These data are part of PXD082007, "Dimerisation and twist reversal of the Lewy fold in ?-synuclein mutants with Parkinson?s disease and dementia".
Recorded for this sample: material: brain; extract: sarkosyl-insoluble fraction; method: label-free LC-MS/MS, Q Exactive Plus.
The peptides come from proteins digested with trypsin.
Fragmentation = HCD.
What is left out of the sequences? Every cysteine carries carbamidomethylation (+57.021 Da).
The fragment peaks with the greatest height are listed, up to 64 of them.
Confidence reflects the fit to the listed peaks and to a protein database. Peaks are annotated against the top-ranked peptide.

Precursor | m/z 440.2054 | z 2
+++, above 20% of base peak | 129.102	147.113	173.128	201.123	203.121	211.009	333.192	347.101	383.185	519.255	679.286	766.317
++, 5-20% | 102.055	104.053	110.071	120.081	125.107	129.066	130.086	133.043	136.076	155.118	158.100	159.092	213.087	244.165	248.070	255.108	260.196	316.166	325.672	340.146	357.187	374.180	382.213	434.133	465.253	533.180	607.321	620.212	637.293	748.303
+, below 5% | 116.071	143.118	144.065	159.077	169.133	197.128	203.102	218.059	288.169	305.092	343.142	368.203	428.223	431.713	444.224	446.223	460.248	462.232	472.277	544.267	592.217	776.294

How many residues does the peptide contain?
The peptide has 7 residues.

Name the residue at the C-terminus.
The residue is lysine (K).

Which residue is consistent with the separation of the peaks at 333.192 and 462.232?
The gap is 129.040, which matches glutamate (E), residue mass 129.043.

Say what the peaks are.
147.113 -> y1, 333.192 -> y2, 462.232 -> y3, 519.255 -> y4, 679.286 -> y5, 340.146 -> y5 2+, 766.317 -> y6, 201.123 -> b2, 129.102 -> y1-H2O, 130.086 -> y1-NH3, 316.166 -> y2-NH3, 444.224 -> y3-H2O, 748.303 -> y6-H2O, 343.142 -> b3-H2O, 173.128 -> a2, 218.059 -> internal-CG, 248.070 -> internal-SC, 305.092 -> internal-SCG, 347.101 -> internal-CGE, 434.133 -> internal-SCGE, 533.180 -> internal-CGEW, 102.055 -> imm(E), 133.043 -> imm(C(cam)), 159.092 -> imm(W)

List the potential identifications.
{"LSCGEWK": 0.99}